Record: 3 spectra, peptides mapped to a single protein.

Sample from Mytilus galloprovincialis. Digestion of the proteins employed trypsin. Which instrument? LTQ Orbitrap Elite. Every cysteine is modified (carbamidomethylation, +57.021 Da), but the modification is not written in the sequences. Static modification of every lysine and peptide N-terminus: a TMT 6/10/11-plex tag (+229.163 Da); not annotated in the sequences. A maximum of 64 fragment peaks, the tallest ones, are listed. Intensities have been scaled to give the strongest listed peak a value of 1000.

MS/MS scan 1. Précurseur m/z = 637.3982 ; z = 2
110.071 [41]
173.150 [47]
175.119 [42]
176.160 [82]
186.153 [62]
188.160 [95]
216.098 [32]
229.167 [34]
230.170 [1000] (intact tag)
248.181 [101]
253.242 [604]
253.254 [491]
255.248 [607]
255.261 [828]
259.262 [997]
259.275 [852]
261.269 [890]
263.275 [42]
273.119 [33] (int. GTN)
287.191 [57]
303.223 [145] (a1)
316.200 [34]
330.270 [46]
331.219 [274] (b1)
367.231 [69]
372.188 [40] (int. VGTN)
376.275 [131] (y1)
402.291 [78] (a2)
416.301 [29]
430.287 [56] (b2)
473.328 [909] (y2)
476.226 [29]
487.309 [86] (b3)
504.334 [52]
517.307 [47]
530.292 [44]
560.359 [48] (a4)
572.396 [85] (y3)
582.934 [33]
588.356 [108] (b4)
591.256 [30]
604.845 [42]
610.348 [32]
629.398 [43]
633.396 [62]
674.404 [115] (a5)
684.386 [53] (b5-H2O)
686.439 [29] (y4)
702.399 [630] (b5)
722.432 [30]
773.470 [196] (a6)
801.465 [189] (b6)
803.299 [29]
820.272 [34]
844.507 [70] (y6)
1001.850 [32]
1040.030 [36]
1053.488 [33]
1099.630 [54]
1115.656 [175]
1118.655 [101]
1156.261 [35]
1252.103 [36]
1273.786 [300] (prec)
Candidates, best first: {"TVGTNVPK": "high, 99%"}

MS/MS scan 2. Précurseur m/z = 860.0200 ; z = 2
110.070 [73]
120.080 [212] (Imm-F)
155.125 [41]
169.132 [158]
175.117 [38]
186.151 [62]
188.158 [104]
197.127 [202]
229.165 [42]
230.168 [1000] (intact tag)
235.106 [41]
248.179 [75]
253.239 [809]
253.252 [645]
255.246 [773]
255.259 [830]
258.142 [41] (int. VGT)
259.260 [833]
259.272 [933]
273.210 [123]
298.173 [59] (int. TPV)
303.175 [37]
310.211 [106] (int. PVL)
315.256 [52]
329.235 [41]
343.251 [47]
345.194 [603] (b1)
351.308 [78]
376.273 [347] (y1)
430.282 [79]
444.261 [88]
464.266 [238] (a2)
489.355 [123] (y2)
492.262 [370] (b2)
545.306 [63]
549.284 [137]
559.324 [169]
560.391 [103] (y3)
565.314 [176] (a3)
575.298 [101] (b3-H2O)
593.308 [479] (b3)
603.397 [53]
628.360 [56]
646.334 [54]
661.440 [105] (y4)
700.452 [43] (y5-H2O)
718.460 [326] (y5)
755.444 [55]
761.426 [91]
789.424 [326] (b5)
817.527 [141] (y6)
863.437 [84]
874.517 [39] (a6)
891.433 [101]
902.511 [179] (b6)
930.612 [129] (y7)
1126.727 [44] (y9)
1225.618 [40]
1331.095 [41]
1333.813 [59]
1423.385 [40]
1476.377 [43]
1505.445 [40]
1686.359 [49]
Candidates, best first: {"DFTPVLVGTALK": "high, 99%"}

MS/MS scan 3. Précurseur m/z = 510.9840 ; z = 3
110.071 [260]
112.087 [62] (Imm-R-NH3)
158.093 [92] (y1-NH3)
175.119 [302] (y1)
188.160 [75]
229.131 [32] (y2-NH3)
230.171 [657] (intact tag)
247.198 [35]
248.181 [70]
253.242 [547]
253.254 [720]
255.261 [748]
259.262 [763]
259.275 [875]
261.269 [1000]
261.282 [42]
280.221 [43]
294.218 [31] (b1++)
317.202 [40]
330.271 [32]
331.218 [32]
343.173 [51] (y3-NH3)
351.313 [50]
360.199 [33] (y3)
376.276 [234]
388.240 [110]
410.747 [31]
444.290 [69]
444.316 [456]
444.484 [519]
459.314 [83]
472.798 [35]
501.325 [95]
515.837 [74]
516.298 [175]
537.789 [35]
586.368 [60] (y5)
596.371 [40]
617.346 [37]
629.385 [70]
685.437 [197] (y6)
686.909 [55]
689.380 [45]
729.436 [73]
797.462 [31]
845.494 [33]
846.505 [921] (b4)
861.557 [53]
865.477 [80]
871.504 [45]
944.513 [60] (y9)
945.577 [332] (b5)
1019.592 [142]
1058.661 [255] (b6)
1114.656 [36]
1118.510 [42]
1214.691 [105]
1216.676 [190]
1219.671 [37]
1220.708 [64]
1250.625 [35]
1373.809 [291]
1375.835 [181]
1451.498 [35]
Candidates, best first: {"KGSDVIINAR": "high, 99%"}

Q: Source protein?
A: Elongation factor G, mitochondrial (MGAL_10B091594, A0A8B6E8G0).

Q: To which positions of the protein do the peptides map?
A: DFTPVLVGTALK (292-303), KGSDVIINAR (380-389), TVGTNVPK (574-581).

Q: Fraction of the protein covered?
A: Of 749 residues, they cover 30 (4%).